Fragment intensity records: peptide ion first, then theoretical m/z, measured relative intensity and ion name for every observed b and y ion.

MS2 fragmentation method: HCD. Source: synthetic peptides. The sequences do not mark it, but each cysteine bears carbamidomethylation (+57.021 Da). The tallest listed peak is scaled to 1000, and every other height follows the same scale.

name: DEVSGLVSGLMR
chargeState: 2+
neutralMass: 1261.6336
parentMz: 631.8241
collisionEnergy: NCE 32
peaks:
175.119:60 "y1"
245.077:870 "b2"
306.159:30 "y2"
344.145:140 "b3"
419.243:10 "y3"
431.177:40 "b4"
476.265:120 "y4"
488.199:30 "b5"
563.297:380 "y5"
601.283:50 "b6"
662.365:430 "y6"
775.449:120 "y7"
832.471:440 "y8"
919.503:1000 "y9"
1018.571:210 "y10"

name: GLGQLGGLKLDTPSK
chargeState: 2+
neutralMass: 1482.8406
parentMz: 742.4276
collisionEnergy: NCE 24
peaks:
147.113:220 "y1"
171.113:190 "b2"
228.134:50 "b3"
234.145:60 "y2"
331.198:630 "y3"
356.193:240 "b4"
432.245:970 "y4"
469.277:240 "b5"
508.293:50 "y10++"
526.298:60 "b6"
547.272:180 "y5"
564.835:120 "y11++"
628.864:180 "y12++"
657.375:910 "y13++"
660.356:200 "y6"
669.375:70 "b14++"
696.404:50 "b8"
713.917:100 "y14++"
788.451:190 "y7"
901.535:60 "y8"
937.583:70 "b10"
958.557:220 "y9"
1015.578:1000 "y10"
1052.610:770 "b11"
1128.662:490 "y11"
1153.658:580 "b12"
1313.742:70 "y13"
1337.742:70 "b14"

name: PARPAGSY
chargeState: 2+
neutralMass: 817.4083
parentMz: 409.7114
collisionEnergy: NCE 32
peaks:
169.097:110 "b2"
182.081:910 "y1"
247.148:50 "b5++"
269.113:240 "y2"
275.658:130 "b6++"
319.174:150 "b7++"
325.198:350 "b3"
493.288:120 "b5"
494.225:80 "y5"
550.310:720 "b6"
637.342:600 "b7"
650.326:230 "y6"
721.363:1000 "y7"

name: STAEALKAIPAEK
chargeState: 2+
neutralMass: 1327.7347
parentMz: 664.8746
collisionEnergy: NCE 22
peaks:
444.245:1000 "y4"
570.835:250 "y11++"
628.366:500 "y6"
756.461:250 "y7"
885.504:750 "b9"

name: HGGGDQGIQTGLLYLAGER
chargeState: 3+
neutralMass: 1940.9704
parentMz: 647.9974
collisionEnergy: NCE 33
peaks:
175.119:190 "y1"
195.088:40 "b2"
276.612:70 "b6++"
304.162:40 "y2"
305.122:120 "b7++"
309.131:20 "b4"
361.183:310 "y3"
361.664:120 "b8++"
424.158:120 "b5"
425.694:30 "b9++"
432.220:470 "y4"
476.218:60 "b10++"
504.728:70 "b11++"
545.304:510 "y5"
561.270:50 "b12++"
609.238:910 "b7"
617.812:30 "b13++"
708.367:1000 "y6"
722.322:540 "b8"
821.452:560 "y7"
850.380:160 "b9"
934.536:130 "y8"
951.428:30 "b10"
991.557:300 "y9"
1008.449:270 "b11"
1092.605:300 "y10"
1121.533:200 "b12"
1220.663:150 "y11"
1234.617:70 "b13"
1397.681:10 "b14"

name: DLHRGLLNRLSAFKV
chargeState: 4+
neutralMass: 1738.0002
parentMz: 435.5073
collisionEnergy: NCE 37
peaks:
118.086:978 "y1"
229.118:98 "b2"
246.181:370 "y2"
261.643:87 "b4++"
290.154:109 "b5++"
346.696:120 "b6++"
349.882:152 "y9+++"
359.209:120 "b9+++"
366.177:228 "b3"
387.577:43 "y10+++"
403.238:130 "b7++"
425.914:261 "b11+++"
460.259:98 "b8++"
464.287:87 "y4"
504.304:76 "y13+++"
522.278:130 "b4"
524.319:457 "y9++"
538.310:293 "b9++"
551.319:413 "y5"
579.300:87 "b5"
580.861:261 "y10++"
594.852:76 "b10++"
638.368:1000 "b11++"
664.403:120 "y6"
673.886:717 "b12++"
692.384:174 "b6"
747.420:152 "b13++"
805.468:76 "b7"

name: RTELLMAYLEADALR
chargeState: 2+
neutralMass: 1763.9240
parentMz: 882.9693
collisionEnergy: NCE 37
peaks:
175.119:590 "y1"
258.156:30 "b2"
288.203:50 "y2"
359.240:1000 "y3"
387.199:160 "b3"
408.226:50 "b7++"
474.267:40 "y4"
489.758:60 "b8++"
545.304:230 "y5"
546.299:60 "b9++"
610.821:10 "b10++"
613.367:70 "b5"
674.347:50 "y6"
744.407:110 "b6"
787.431:110 "y7"
815.444:220 "b7"
950.494:190 "y8"
978.508:260 "b8"
1021.531:160 "y9"
1091.592:90 "b9"
1152.572:160 "y10"
1220.634:130 "b10"
1265.656:100 "y11"
1291.672:30 "b11"
1378.740:90 "y12"
1406.698:370 "b12"
1477.736:60 "b13"
1507.782:40 "y13"
1590.820:30 "b14"
1608.830:60 "y14"

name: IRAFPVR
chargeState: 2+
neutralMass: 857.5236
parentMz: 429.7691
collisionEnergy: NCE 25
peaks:
175.119:1000 "y1"
270.192:150 "b2"
293.179:270 "b5++"
341.230:40 "b3"
371.240:180 "y3"
373.227:100 "y6++"
488.298:370 "b4"
518.309:140 "y4"
585.351:20 "b5"
589.346:780 "y5"
684.419:840 "b6"

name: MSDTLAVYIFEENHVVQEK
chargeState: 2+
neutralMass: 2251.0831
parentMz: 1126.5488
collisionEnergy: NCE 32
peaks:
147.113:108 "y1"
219.080:81 "b2"
276.155:108 "y2"
334.107:243 "b3"
404.214:378 "y3"
435.154:729 "b4"
503.282:541 "y4"
548.238:324 "b5"
619.276:811 "b6"
718.344:432 "b7"
739.410:297 "y6"
853.453:703 "y7"
881.407:297 "b8"
982.495:378 "y8"
1111.538:297 "y9"
1258.606:1000 "y10"
1371.690:729 "y11"
1534.754:811 "y12"
1704.859:270 "y14"

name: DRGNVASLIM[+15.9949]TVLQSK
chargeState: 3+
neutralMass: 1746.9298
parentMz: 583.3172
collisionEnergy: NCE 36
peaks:
147.113:70 "y1"
234.145:270 "y2"
272.135:20 "b2"
307.156:20 "b6++"
350.672:60 "b7++"
362.203:190 "y3"
411.723:20 "y7++"
443.200:140 "b4"
468.265:10 "y8++"
475.287:460 "y4"
542.268:330 "b5"
574.356:220 "y5"
613.305:230 "b6"
675.404:420 "y6"
700.337:880 "b7"
813.421:1000 "b8"
822.439:430 "y7"
926.505:220 "b9"
935.523:120 "y8"
1073.541:20 "b10"
1135.639:20 "y10"

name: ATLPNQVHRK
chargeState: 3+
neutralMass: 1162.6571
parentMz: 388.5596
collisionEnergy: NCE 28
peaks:
147.113:10 "y1"
173.092:90 "b2"
303.214:40 "y2"
391.225:90 "y6++"
431.233:120 "b8++"
439.751:1000 "y7++"
496.293:220 "y8++"
539.341:70 "y4"
546.817:30 "y9++"
667.400:90 "y5"
781.443:110 "y6"
878.495:80 "y7"

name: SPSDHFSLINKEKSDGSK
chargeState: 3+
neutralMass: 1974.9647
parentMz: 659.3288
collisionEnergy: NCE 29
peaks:
147.113:615 "y1"
185.092:327 "b2"
234.145:173 "y2"
291.166:692 "y3"
387.151:250 "b4"
439.733:250 "y8++"
493.225:308 "y5"
496.754:231 "y9++"
524.210:154 "b5"
553.296:231 "y10++"
621.320:558 "y6"
671.278:231 "b6"
678.333:154 "b12++"
726.888:423 "y13++"
750.363:558 "y7"
758.310:135 "b7"
795.418:538 "y14++"
843.410:462 "b15++"
852.931:250 "y15++"
871.394:385 "b8"
878.458:231 "y8"
896.447:1000 "y16++"
984.479:250 "b9"
992.501:481 "y9"
1098.521:154 "b10"

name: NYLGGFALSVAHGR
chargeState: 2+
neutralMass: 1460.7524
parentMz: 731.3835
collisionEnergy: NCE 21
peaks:
232.140:130 "y2"
278.114:430 "b2"
369.199:120 "y3"
391.198:500 "b3"
440.236:210 "y4"
448.219:50 "b4"
505.241:40 "b5"
507.778:40 "y10++"
536.288:190 "y11++"
539.305:90 "y5"
592.830:770 "y12++"
626.337:330 "y6"
652.309:100 "b6"
674.362:130 "y13++"
739.421:230 "y7"
810.458:420 "y8"
836.430:110 "b8"
957.526:110 "y9"
1014.548:220 "y10"
1071.569:1000 "y11"
1093.568:90 "b11"
1184.653:290 "y12"
1230.627:80 "b12"

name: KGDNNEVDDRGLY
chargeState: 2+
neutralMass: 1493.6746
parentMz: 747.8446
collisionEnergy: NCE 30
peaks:
182.081:509 "y1"
186.124:193 "b2"
301.151:263 "b3"
415.194:123 "b4"
508.288:316 "y4"
572.255:211 "b10++"
600.766:88 "b11++"
623.315:1000 "y5"
657.308:561 "b12++"
658.279:228 "b6"
738.342:947 "y6"
837.410:544 "y7"
872.374:526 "b8"
966.453:333 "y8"
987.401:193 "b9"
1080.496:193 "y9"
1194.539:421 "y10"
1309.566:158 "y11"
1366.587:544 "y12"